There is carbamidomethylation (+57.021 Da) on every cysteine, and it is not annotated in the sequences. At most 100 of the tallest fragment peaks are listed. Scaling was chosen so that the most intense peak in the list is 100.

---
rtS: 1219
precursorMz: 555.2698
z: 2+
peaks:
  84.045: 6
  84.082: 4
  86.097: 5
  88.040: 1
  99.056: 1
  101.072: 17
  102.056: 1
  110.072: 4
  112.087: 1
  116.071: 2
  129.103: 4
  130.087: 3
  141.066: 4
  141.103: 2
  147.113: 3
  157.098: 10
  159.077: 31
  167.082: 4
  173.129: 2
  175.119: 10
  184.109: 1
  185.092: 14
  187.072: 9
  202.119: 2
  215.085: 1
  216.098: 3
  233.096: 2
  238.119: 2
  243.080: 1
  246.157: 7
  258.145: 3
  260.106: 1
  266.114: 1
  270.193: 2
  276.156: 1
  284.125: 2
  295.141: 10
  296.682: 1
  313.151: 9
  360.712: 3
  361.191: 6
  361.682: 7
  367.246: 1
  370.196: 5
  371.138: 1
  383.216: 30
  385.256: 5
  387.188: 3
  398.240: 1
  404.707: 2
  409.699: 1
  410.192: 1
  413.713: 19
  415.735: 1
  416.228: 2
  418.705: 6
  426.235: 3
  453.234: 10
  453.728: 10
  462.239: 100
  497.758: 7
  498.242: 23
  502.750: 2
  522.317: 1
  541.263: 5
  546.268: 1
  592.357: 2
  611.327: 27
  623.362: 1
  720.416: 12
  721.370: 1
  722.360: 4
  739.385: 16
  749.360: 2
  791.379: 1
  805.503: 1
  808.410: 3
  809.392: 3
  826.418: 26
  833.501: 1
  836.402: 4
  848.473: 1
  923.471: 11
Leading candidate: DAPSQLDHAR, near certain
PTMs: none; Elemental formula: C45H72N16O17; Calculated monoisotopic mass: 1108.5261 Da; Backbone bonds with an ion: 9 of 9; Residues whose order the peaks leave open: none
Assigned peaks: y1 at 175.119, y2 at 246.157, y3 at 383.216, y4 at 498.242, y5 at 611.327, y6 at 739.385, y6^2 at 370.196, y7 at 826.418, y7^2 at 413.713, y8 at 923.471, y8^2 at 462.239, y9^2 at 497.758, b2 at 187.072, b3 at 284.125, y6-H2O at 721.370, y6-NH3 at 722.360, y6-H2O^2 at 361.191, y6-NH3^2 at 361.682, y7-H2O at 808.410, y7-NH3 at 809.392, y7-H2O^2 at 404.707, y8-H2O^2 at 453.234, y8-NH3^2 at 453.728, b3-H2O at 266.114, a1 at 88.040, a2 at 159.077, parent-H2O^2 at 546.268, int. PS-CO at 157.098, int. PS-H2O at 167.082, int. PS at 185.092, int. SQ at 216.098, int. PSQ-H2O at 295.141, int. PSQ at 313.151, int. PSQL at 426.235, int. PSQLD at 541.263, imm. Q-NH3 at 84.045, imm. L/I at 86.097, imm. Q at 101.072, imm. H at 110.072, imm. R-NH3 at 112.087

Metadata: The biological source of the sample is Sparus aurata. Digestion protease: trypsin. The instrument was Q Exactive.